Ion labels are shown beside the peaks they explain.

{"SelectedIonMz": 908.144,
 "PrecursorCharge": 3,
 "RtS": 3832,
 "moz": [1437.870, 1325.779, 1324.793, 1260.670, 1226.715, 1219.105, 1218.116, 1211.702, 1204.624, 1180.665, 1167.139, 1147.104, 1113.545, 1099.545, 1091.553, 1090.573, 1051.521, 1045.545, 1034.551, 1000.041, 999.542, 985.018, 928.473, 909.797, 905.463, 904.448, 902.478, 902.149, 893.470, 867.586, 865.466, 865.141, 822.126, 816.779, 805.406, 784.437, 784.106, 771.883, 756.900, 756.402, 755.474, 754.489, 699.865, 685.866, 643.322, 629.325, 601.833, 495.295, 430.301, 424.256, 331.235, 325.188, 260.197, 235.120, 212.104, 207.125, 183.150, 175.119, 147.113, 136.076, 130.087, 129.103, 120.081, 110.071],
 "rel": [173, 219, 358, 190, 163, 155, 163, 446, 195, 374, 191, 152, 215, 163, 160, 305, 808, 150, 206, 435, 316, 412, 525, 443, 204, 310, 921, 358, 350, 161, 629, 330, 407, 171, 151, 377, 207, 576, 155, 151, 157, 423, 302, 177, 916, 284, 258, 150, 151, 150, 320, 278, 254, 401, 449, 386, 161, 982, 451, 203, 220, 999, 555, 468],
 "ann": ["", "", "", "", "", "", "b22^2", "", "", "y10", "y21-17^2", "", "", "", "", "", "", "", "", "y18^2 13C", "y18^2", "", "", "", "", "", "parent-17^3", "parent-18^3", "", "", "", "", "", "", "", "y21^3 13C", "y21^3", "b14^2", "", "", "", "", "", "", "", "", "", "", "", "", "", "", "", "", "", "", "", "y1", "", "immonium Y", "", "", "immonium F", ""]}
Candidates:
1. EENPRVPIVVTGNDFSTLYAPLIR with a sodium ion in place of a proton (+21.982 Da) (unlocalised) (prob. 35%)
2. other (prob. 65%)
Observed mass: 2721.410 Da

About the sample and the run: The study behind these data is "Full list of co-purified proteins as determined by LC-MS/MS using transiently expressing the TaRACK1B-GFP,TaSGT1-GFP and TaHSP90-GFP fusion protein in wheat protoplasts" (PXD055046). Taxon: Triticum aestivum. Sample conditions: material: protoplasts; genotype: transient expression of TaSGT1-GFP; treatment: bait TaSGT1-GFP; time: 16 h after transfection; extract: immunoprecipitation eluate. Proteins were proteolysed with trypsin. Fragmentation = HCD.